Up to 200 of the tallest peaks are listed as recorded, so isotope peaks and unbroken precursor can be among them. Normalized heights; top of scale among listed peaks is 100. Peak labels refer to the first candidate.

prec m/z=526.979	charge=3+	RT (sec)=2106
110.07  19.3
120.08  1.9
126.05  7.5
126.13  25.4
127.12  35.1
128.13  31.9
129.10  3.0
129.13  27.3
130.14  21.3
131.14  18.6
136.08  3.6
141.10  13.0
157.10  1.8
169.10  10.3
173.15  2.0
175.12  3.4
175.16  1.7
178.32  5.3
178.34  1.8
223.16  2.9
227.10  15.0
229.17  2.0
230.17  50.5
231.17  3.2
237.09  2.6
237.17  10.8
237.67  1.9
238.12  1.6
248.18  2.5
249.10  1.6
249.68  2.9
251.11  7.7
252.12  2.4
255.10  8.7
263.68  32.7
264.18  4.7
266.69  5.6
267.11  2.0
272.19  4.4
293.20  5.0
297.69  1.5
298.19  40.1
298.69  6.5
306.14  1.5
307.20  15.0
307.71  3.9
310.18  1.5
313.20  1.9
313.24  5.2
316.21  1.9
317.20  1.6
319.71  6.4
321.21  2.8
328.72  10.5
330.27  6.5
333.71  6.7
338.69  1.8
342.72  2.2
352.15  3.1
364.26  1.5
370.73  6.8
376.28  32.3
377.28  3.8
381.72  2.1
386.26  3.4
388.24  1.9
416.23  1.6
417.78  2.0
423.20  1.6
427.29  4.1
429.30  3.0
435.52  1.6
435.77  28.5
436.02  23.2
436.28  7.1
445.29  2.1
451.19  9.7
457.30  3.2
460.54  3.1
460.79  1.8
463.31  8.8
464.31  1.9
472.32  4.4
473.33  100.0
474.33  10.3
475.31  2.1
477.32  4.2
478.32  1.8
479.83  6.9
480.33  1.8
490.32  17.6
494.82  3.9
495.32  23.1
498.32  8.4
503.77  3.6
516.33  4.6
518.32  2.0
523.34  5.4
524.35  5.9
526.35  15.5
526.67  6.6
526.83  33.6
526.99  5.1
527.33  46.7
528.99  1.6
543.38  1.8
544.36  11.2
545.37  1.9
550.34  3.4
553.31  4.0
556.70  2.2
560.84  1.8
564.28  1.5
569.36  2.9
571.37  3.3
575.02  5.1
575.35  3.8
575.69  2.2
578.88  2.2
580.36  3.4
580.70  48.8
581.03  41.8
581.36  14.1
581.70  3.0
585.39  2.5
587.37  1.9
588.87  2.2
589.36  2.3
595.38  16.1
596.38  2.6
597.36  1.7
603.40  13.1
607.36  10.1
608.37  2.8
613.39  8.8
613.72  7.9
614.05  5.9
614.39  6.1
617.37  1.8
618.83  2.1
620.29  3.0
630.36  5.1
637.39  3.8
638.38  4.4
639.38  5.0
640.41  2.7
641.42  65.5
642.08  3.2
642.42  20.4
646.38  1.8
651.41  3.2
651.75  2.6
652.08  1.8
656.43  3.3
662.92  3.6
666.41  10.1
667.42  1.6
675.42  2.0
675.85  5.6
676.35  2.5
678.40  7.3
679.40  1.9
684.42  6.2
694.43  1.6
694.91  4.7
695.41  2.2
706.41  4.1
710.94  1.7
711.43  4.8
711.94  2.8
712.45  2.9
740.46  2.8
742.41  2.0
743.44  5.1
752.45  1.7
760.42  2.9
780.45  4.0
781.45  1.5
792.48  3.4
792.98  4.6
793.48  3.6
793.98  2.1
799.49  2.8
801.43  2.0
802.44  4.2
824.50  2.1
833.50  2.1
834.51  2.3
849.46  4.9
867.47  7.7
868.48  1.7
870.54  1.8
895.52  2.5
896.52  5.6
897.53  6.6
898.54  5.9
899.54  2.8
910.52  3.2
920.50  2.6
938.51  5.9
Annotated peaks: reporter ion (126.13), reporter ion (127.12), reporter ion (128.13), reporter ion (129.13), reporter ion (130.14), reporter ion (131.14), a2 (227.10), whole tag (230.17), whole tag 13C (231.17), b2-18 (237.09), y2^2+ (237.17), y2^2+ 13C (237.67), b2 (255.10), y4^2+ (321.21), b3 (352.15), y1 (376.28), y1 13C (377.28), b5-18^2+ (381.72), y2 (473.33), y2 13C (474.33), internal-AK[+229.1629]S-18 (498.32), internal-AK[+229.1629]S (516.33), y3-18 (526.35), y3 (544.36), y3 13C (545.37), y7^2+ (578.88), internal-PAK[+229.1629]S (613.39), internal-PAK[+229.1629]S 13C (614.39), y4 (641.42), y4 13C (642.42), y9^2+ (662.92), internal-PAK[+229.1629]SA (684.42), y10-18^2+ (711.43), a5 (752.45), b5 (780.45), b5 13C (781.45), y6 (799.49), b6-18 (849.46), b6 (867.47), b6 13C (868.48), a7 (910.52), b7-18 (920.50), b7 (938.51)
Proposed peptide: [+42.0106]-PDPAK[+229.1629]SAPAPK[+229.1629]
Chance of being right: 99%
Other contenders: none in contention
Modifications: acetylation on the N-terminus, a TMT 6/10/11-plex tag on K5 and a TMT 6/10/11-plex tag on K11; Monoisotopic mass: 1577.9183 Da; Intensity explained: 39%; Bond coverage: 9 of 10; Neutral mass: 1577.915 Da; Order taken from the database: P1-D2

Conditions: The sample material stems from Homo sapiens. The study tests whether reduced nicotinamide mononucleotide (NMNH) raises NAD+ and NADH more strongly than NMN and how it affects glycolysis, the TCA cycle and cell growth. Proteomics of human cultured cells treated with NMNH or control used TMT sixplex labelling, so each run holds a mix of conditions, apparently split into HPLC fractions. Conditions of this sample: material: cultured cells. Digestion: trypsin. Spectra from Orbitrap Fusion Lumos, fragmentation method HCD.